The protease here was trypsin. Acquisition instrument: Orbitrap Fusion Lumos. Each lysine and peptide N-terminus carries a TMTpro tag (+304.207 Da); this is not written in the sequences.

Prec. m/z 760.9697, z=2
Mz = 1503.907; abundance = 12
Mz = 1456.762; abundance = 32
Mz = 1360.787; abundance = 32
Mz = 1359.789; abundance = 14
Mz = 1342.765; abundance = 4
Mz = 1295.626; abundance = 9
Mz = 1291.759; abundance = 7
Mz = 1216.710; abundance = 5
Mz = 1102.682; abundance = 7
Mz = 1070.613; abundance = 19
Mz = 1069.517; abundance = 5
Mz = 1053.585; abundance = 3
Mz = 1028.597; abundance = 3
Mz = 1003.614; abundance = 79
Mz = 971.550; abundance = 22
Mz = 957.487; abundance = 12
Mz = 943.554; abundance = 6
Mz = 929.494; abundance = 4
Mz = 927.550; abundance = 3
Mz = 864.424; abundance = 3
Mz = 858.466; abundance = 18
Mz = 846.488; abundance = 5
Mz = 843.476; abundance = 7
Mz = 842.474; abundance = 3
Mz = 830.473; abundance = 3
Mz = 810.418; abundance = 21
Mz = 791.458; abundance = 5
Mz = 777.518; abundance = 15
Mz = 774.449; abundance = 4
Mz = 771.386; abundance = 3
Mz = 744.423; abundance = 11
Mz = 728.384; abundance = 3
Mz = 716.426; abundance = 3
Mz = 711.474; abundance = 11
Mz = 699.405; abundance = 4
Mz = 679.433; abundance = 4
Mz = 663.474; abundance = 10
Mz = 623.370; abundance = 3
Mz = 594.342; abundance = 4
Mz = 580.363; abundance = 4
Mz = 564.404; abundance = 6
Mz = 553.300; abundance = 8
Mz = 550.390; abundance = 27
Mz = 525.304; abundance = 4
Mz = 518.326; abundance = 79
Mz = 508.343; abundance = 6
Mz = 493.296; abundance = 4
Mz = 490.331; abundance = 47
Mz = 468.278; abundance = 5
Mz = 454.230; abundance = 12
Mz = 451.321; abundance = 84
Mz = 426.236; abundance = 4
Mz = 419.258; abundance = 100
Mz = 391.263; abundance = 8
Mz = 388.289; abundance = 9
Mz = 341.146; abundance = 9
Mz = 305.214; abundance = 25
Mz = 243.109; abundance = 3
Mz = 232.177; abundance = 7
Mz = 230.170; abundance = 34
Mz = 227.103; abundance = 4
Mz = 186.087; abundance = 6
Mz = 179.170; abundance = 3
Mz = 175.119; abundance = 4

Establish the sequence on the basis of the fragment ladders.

The neutral mass of the precursor (m/z 760.9697, 2+) is 1519.925 Da.

y fragments, read from the C-terminus, starting with one water and one proton (19.018):
y1 451.321: +432.303 = K(+304.21)
y2 550.390: +99.069 = V
y3 663.474: +113.084 = L/I
y4 777.518: +114.044 = N
y6 1003.614: +226.096 = a gap that may be E + P (this step gives no order)
y7 1102.682: +99.068 = V
From the last y ion to the whole peptide (MH+): 418.25 = N with the terminal +304.21

b series from the N-terminal end, starting value H+ (1.007):
b1 419.258: +418.251 = N with the terminal +304.21
b2 518.326: +99.068 = V
b4 744.423: +226.097 = a gap that may be E + P (this step gives no order)
b5 858.466: +114.043 = N
b6 971.550: +113.084 = L/I
b7 1070.613: +99.063 = V
From the final b ion to the full peptide (MH+, water subtracted): 432.31 = K(+304.21)

The steps fix NV[gap 226.097]NLVK, where a mass stands for residues that they leave open. Leu and Ile weigh the same, so both are written L.

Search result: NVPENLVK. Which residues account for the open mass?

The gap of 226.097 is PE, calculated 226.095.
Calculated mass 1519.922 Da; observed 1519.925 Da.

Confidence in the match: confident
Matched peaks: 227.103 is internal-PE, 305.214 is intact tag, 341.146 is internal-PEN, 391.263 is a1, 419.258 is b1, 451.321 is y1, 454.230 is internal-PENL, 490.331 is a2, 518.326 is b2, 550.390 is y2, 553.300 is internal-PENLV, 663.474 is y3, 716.426 is a4, 744.423 is b4, 777.518 is y4, 830.473 is a5, 858.466 is b5, 943.554 is a6, 971.550 is b6, 1003.614 is y6, 1053.585 is b7-NH3, 1070.613 is b7, 1102.682 is y7